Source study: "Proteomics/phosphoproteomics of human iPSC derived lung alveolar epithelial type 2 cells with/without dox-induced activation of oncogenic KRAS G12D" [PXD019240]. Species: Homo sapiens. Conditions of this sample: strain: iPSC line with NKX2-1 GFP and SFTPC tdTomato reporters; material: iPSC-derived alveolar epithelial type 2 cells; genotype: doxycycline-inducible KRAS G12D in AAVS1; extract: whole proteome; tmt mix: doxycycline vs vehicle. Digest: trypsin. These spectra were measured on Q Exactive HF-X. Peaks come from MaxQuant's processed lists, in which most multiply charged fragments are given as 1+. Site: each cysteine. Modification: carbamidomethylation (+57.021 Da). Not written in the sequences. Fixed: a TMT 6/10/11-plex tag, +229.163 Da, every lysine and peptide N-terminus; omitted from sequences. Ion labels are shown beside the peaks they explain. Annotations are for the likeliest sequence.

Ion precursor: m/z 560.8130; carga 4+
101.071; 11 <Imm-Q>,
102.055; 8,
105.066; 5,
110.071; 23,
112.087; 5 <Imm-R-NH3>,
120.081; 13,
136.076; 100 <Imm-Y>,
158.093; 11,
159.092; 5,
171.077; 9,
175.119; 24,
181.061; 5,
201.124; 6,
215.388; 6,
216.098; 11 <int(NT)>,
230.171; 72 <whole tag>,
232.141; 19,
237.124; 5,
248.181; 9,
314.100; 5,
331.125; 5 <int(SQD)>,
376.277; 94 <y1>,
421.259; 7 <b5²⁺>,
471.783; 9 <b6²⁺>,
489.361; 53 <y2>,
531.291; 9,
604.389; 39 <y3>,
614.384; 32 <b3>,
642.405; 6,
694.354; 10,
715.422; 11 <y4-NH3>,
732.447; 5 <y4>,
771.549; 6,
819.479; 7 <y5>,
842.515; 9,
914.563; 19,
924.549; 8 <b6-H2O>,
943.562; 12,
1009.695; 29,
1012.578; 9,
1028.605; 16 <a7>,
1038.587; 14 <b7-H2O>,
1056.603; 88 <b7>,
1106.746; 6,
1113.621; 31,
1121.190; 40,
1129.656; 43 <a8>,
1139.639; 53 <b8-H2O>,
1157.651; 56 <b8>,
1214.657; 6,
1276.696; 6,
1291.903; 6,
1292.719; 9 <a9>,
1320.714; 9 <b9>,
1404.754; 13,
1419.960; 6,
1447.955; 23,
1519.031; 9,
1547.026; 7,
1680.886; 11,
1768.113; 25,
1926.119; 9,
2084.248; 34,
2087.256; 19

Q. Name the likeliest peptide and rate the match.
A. {"RLDINTNTYTSQDLK": "99%"}

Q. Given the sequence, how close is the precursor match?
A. Calculated m/z: 560.8126; error: +0.7 ppm.

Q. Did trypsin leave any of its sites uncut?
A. Number missed: 1, directly after R1.

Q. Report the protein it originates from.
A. Nucleotide exchange factor SIL1 (SIL1, Q9H173), residues 118 to 132.

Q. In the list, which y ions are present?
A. y1, y2, y3, y4 and y5.